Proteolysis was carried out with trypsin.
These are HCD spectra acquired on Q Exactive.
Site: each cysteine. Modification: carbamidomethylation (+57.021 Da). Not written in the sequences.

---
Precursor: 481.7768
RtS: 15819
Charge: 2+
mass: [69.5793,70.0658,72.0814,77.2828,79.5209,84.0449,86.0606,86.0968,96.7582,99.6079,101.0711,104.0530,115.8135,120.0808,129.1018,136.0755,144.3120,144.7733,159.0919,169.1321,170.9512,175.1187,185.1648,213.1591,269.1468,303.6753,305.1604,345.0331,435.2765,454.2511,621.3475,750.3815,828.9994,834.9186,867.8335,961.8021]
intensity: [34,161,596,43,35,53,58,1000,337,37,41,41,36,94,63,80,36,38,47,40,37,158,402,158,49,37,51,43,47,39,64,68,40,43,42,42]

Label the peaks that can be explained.
175.12: y1 | 435.28: y3 | 621.35: y4 | 750.38: y5 | 213.16: b2 | 305.16: y2-17 | 185.16: a2 | 72.08: imm. V | 84.04: imm. E-18 | 86.10: imm. L/I | 120.08: imm. F | 159.09: imm. W

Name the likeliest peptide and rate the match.
VLEWIFR
Conf.: fairly high
Other possibilities: -

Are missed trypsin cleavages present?
No missed cleavages.

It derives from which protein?
phosphoenolpyruvate carboxykinase (GTP) (TRIADDRAFT_49773, B3RIR2, Trichoplax adhaerens), residues 522 to 528.

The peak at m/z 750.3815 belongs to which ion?
At m/z 750.3815 the ion is y5, which denotes the last 5 residues (EWIFR), charge 1+.